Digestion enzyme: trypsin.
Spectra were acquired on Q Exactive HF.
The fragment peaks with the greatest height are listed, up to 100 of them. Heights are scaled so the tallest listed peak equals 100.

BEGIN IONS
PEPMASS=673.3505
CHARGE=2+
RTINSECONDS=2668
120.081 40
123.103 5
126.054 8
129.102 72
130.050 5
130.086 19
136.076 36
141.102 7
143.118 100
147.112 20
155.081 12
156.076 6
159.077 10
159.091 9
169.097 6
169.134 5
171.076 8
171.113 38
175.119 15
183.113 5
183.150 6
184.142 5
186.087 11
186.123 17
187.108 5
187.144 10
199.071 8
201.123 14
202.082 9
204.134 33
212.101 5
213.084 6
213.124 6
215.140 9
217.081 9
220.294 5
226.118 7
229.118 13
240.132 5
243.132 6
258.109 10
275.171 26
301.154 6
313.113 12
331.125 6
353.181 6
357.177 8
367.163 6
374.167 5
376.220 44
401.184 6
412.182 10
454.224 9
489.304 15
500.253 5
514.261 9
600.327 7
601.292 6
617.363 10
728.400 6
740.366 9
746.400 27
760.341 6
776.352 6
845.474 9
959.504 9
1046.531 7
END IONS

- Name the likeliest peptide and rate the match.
  1. GLESNVEQITAGK (prob. 0.99)

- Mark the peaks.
  y1-H2O (129.102), y1-NH3 (130.086), a2 (143.118), y1 (147.112), b2 (171.113), y2-H2O (186.123), y2-NH3 (187.108), internal IT-CO (187.144), internal ES-H2O (199.071), internal VE-CO (201.123), internal SN (202.082), y2 (204.134), internal IT (215.140), internal ES (217.081), internal VE (229.118), internal LE (243.132), internal EQ (258.109), y3 (275.171), internal ESN-H2O (313.113), internal ESN (331.125), internal VEQ (357.177), y4 (376.220), y5 (489.304), y6-NH3 (600.327), y6 (617.363), y7-H2O (728.400), y7 (746.400), y8 (845.474), y9 (959.504), y10 (1046.531)